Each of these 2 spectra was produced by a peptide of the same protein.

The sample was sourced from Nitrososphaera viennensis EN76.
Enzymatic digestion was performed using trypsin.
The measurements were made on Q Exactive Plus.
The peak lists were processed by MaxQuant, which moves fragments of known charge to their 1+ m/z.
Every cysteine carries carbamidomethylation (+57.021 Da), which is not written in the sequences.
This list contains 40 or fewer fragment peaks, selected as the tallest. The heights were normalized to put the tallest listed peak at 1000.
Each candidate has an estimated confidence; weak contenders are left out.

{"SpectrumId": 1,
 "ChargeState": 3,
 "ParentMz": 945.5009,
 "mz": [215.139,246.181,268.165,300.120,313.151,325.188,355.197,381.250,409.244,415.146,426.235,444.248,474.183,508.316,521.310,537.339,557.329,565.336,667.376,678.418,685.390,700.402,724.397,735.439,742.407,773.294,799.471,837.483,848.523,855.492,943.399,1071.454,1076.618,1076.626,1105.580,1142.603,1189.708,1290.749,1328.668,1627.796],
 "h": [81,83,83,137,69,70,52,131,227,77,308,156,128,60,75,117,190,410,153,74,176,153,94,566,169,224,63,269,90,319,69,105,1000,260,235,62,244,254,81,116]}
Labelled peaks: 246.181 -> y_2; 409.244 -> y_3; 508.316 -> y_4; 565.336 -> y_5; 678.418 -> y_6; 735.439 -> y_7; 848.523 -> y_8; 1076.618 -> y_10; 1189.708 -> y_11; 1290.749 -> y_12; 444.248 -> b_5; 557.329 -> b_6; 685.390 -> b_7; 742.407 -> b_8; 855.492 -> b_9; 1142.603 -> b_12; 1328.668 -> b_14; 325.188 -> b_4-H2O; 426.235 -> b_5-H2O; 667.376 -> b_7-H2O; 724.397 -> b_8-H2O; 837.483 -> b_9-H2O; 215.139 -> internal TI; 268.165 -> internal PIG; 381.250 -> internal PIGI; 537.339 -> internal PIGIGV
Proposed sequence: IASATIQGISAEADSETLMPIGIGVYVK
How sure: confident, 98%
Alternative assignments: nothing close

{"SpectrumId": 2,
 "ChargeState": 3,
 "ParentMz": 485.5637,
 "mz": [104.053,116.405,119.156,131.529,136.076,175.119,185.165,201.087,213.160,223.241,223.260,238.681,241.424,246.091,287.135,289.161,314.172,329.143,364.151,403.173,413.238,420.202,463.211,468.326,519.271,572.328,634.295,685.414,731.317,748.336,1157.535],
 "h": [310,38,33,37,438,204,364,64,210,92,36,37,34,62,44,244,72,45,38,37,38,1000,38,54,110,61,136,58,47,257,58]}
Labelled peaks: 175.119 -> y_1; 289.161 -> y_2; 420.202 -> y_3; 519.271 -> y_4; 634.295 -> y_5; 748.336 -> y_6; 213.160 -> b_2; 413.238 -> b_4; 403.173 -> y_3-NH3; 731.317 -> y_6-NH3; 185.165 -> a_2; 201.087 -> internal EA; 246.091 -> internal MN; 314.172 -> internal LEA; 329.143 -> internal NDV; 364.151 -> internal EAY; 104.053 -> imm M; 136.076 -> imm Y
Proposed sequence: VLEAYMNDVMNR
How sure: confident, 99%
Alternative assignments: nothing close

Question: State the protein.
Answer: Prefoldin subunit alpha (pfdA, A0A060HV45).

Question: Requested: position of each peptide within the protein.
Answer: VLEAYMNDVMNR (54-65), IASATIQGISAEADSETLMPIGIGVYVK (78-105).

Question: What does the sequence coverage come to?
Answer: A total of 40 of 179 residues (22%).